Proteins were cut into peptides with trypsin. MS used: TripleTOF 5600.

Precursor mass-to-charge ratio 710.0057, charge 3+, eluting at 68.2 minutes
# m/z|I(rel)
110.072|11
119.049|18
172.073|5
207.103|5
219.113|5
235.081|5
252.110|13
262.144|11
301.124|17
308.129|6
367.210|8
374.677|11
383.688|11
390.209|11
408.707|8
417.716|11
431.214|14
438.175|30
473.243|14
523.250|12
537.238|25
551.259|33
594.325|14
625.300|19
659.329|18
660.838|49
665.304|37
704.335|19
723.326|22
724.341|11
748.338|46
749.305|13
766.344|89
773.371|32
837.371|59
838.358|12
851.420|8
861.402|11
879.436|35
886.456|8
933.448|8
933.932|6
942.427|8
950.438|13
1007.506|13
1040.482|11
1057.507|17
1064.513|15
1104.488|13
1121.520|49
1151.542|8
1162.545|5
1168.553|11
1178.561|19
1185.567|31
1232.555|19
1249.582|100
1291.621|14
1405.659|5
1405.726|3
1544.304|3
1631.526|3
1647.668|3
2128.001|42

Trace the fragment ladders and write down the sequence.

Precursor at m/z 710.0057 and 3+, hence neutral mass 2126.995 Da.

Beginning at water plus a proton (19.018), read the y ions from the C-terminus:
y ion 390.209: +371.191 = an unread stretch
y ion 537.238: +147.029 = M(+15.99)
y ion 723.326: +186.088 = W
y ion 837.371: +114.045 = N
y ion 1121.520: +284.149 = a gap (could be Q + R, in either order)
y ion 1249.582: +128.062 = Q
Last y -> MH+ (whole peptide): 878.42 = an unread stretch

b ladder from the N-terminus, baseline proton = 1.007:
b2 252.110: +251.103 = a gap (could be H + N, in either order)
b ion 438.175: +186.065 = a gap (could be W, or A + D, or E + G, in either order)
b ion 551.259: +113.084 = L/I
b ion 665.304: +114.045 = N
b ion 766.344: +101.040 = T
b ion 879.436: +113.092 = L/I
b ion 1007.506: +128.070 = Q
b ion 1064.513: +57.007 = G
b ion 1178.561: +114.048 = N

From b 1178.561, y 837.371 and the neutral mass: 113.08 = L/I

From these steps alone: [251.103][186.065]LNTLQGNLNWM[+15.9949][371.191]. I and L are not distinguished.

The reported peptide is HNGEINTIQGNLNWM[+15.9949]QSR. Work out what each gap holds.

251.103 Da is HN, whose residues add up to 251.102.
186.065 Da is GE, whose residues add up to 186.064.
371.191 Da is QSR, whose residues add up to 371.192.
The peptide's calculated mass is 2126.992 Da.

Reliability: very strong, 98%
Annotation:
390.209: y3
537.238: y4
723.326: y5
837.371: y6
1121.520: y9
1249.582: y10
625.300: y10++
252.110: b2
438.175: b4
551.259: b5
665.304: b6
766.344: b7
879.436: b8
1007.506: b9
1064.513: b10
1178.561: b11
933.932: b16++
659.329: y5-CH4SO
773.371: y6-CH4SO
886.456: y7-CH4SO
1104.488: y9-NH3
1232.555: y10-NH3
235.081: b2-NH3
748.338: b7-H2O
374.677: b7-H2O++
431.214: b8-H2O++
861.402: b15-NH3++
704.335: parent-NH3+++
2128.001: parent
172.073: int(NG)
110.072: immonium H